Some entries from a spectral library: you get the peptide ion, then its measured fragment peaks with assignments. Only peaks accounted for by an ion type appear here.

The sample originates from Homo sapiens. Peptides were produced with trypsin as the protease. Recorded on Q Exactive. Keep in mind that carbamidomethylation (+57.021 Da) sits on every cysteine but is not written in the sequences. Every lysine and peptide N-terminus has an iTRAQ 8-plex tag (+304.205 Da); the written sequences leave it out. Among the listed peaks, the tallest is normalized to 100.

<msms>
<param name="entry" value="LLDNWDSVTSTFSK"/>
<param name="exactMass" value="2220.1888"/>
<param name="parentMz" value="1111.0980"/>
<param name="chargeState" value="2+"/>
<mz_array>305.209 390.298 418.293 451.314 531.376 538.346 646.407 760.448 1061.552</mz_array>
<intensity_array>36.51 18.87 100.00 58.08 21.19 15.10 35.57 17.61 20.12</intensity_array>
<label>"cleaved tag" "a1" "b1" "y1" "b2" "y2" "b3" "b4" "b6"</label>
</msms>
Assignment confidence: secure

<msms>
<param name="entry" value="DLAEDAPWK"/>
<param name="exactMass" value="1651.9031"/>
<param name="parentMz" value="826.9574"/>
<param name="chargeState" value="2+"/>
<mz_array>305.208 420.237 451.316 533.322 604.357 733.400 734.448 848.428 919.460</mz_array>
<intensity_array>38.62 100.00 69.17 32.65 24.37 16.26 23.91 52.10 26.33</intensity_array>
<label>"cleaved tag" "b1" "y1" "b2" "b3" "b4" "y3" "b5" "b6"</label>
</msms>
Assignment confidence: secure

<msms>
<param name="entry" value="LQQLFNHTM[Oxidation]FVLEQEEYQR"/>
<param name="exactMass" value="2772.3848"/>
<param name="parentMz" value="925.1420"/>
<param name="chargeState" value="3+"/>
<mz_array>101.071 110.071 136.076 175.119 418.293 466.241 546.351 593.336 595.285 634.854 643.860 674.410 787.493 852.379 934.563 981.417 1048.606 1094.512</mz_array>
<intensity_array>12.41 100.00 21.94 21.66 39.75 11.28 19.69 18.25 11.13 26.95 22.39 30.37 23.08 13.72 15.53 16.32 32.06 25.78</intensity_array>
<label>"imm. Q" "imm. H" "imm. Y" "y1" "b1" "y3" "b2" "b7++" "y4" "b8-H2O++" "b8++" "b3" "b4" "y6" "b5" "y7" "b6" "y8"</label>
</msms>
Assignment confidence: probable

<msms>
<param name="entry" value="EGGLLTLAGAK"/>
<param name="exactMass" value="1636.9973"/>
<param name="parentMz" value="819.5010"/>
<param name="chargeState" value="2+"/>
<mz_array>434.252 451.315 548.291 579.374 633.388 650.416 661.380 774.466 857.500 875.514</mz_array>
<intensity_array>100.00 79.48 31.66 24.16 23.03 15.48 57.16 36.03 32.35 22.53</intensity_array>
<label>"b1" "y1" "b3" "y3" "y4-NH3" "y4" "b4" "b5" "b6-H2O" "b6"</label>
</msms>
Assignment confidence: secure